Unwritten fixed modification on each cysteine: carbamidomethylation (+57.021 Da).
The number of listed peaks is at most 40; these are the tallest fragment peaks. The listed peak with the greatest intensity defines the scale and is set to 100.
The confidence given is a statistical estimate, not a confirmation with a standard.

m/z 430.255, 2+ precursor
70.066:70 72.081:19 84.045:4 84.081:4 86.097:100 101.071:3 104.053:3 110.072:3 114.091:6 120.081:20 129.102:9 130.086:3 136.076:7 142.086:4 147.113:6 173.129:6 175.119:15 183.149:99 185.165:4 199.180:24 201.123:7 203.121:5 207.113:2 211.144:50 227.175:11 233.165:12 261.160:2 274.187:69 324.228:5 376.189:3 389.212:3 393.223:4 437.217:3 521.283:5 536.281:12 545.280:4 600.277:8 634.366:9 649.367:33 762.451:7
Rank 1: PIIFDVR (very strong, 99%)
Modified residues: none; Molecular formula: C41H66N10O10; Backbone bonds with an ion: 6 of 6; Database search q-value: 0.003; Protein's organism: Psylliodes chrysocephalus; Observed mass: 858.495 Da; Stretches of unproven order: none
Peak annotations: {"imm. P": 70.066, "imm. V": 72.081, "imm. L/I": 86.097, "imm. F": 120.081, "y1": 175.119, "a2": 183.149, "internal II-CO": 199.180, "b2": 211.144, "internal II": 227.175, "internal IF-CO": 233.165, "internal IF": 261.160, "y2": 274.187, "b3": 324.228, "internal IFD": 376.189, "y3": 389.212, "y4": 536.281, "y5": 649.367, "y6": 762.451}

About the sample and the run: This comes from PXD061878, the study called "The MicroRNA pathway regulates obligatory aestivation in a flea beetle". Taxon: Psylliodes chrysocephalus. Sample details: material: whole body, adult females (pool of 4). Peptides were generated by digestion with trypsin. The instrument in this experiment was Q Exactive; ions were fragmented by HCD.